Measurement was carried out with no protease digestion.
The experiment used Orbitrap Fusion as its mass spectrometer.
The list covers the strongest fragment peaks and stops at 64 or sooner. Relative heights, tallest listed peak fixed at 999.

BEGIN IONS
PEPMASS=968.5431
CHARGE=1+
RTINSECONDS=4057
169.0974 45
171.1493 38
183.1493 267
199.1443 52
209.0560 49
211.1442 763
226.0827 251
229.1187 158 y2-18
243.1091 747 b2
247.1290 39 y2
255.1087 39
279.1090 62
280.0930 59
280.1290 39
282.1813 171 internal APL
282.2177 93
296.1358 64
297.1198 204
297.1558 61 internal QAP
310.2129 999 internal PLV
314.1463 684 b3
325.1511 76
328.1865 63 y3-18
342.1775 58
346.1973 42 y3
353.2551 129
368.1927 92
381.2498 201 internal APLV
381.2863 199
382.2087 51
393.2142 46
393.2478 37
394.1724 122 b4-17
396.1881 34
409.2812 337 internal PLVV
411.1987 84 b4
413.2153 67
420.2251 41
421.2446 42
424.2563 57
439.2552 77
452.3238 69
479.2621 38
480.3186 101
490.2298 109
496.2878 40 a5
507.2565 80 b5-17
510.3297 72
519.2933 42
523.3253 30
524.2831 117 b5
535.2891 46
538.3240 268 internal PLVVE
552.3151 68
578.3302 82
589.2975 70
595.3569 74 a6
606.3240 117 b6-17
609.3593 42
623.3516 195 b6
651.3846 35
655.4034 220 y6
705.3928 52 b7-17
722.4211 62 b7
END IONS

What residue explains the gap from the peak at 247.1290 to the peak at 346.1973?
The gap equals 99.0683 and corresponds to valine (V), which has a residue mass of 99.0684.

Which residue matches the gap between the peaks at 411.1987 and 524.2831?
With a residue mass of 113.0841, leucine or isoleucine (L/I) matches the gap of 113.0844.

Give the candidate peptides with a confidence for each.
NQAPLVVEV
Certainty: 99%

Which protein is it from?
Basement membrane-specific heparan sulfate proteoglycan core protein (HSPG2, P98160), residues 1673 to 1681.